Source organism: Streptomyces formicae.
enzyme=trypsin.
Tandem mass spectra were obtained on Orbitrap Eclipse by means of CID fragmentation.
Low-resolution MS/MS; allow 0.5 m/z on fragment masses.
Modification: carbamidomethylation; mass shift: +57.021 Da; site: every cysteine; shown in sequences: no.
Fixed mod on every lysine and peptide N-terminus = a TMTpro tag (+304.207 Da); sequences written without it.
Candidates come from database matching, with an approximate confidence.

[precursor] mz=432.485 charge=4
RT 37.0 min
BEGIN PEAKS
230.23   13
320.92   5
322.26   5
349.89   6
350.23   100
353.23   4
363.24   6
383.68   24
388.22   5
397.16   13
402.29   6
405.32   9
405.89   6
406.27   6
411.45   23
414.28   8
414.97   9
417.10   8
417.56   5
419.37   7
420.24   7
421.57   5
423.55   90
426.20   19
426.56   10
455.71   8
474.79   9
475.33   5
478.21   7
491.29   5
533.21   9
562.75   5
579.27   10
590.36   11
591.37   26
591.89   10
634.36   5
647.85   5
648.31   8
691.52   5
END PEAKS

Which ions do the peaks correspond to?
- y3 +TSR, 363.24
- y4 +D, 478.21
- y5 +T, 579.27
- y10^2, 562.75
- y11^2 +G, 591.37
- y12^2 +L, 647.85
- b6^2, 474.79
- b8^3 +IS, 383.68
- a1, 405.32

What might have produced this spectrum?
QLGAHHISTDTSR
Confidence: confident

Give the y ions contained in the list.
y3, y4, y5, y10, y11 and y12.

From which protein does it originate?
Cys-tRNA(Pro) deacylase YbaK (KY5_5766, A0A291QH30), residues 35 to 47.

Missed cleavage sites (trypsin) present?
The peptide contains none.